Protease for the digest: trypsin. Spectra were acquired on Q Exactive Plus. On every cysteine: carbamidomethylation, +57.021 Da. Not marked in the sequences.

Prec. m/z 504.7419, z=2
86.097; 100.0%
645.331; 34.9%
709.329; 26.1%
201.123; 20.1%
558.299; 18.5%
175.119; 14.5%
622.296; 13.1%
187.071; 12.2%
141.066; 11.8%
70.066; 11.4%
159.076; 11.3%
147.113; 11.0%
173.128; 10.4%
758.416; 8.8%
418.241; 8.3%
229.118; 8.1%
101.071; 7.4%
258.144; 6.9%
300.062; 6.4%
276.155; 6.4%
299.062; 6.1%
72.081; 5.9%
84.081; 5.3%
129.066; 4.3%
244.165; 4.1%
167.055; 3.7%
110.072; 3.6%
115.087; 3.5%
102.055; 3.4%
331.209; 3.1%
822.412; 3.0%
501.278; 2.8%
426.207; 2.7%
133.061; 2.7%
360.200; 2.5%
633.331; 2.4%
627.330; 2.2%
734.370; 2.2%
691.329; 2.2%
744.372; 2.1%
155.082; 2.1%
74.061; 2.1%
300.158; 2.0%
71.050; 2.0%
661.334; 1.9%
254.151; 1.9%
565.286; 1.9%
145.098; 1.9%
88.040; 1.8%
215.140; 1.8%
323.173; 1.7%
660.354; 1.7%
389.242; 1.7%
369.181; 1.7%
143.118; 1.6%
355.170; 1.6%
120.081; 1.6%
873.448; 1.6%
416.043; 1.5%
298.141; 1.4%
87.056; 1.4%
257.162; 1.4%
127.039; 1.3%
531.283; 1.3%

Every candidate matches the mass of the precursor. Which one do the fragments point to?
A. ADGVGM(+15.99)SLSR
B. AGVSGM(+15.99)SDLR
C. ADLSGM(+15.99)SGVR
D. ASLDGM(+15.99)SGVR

Answer: C
Matched b and y fragment ions: 3 for A, 2 for B, 9 for C and 6 for D.

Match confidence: 0.99
Peaks accounted for:
| m/z | ion |
|---|---|
| 175.119 | y1 |
| 331.209 | y3 |
| 418.241 | y4 |
| 622.296 | y6 |
| 709.329 | y7 |
| 355.170 | y7^2+ |
| 822.412 | y8 |
| 187.071 | b2 |
| 300.158 | b3 |
| 257.162 | y2-NH3 |
| 501.278 | y5-CH4SO |
| 558.299 | y6-CH4SO |
| 645.331 | y7-CH4SO |
| 758.416 | y8-CH4SO |
| 873.448 | y9-CH4SO |
| 369.181 | b4-H2O |
| 159.076 | a2 |
| 173.128 | int(LS-CO) |
| 201.123 | int(LS) |
| 229.118 | int(DL) |
| 258.144 | int(LSG) |
| 72.081 | V immonium |
| 86.097 | L/I immonium |
| 88.040 | D immonium |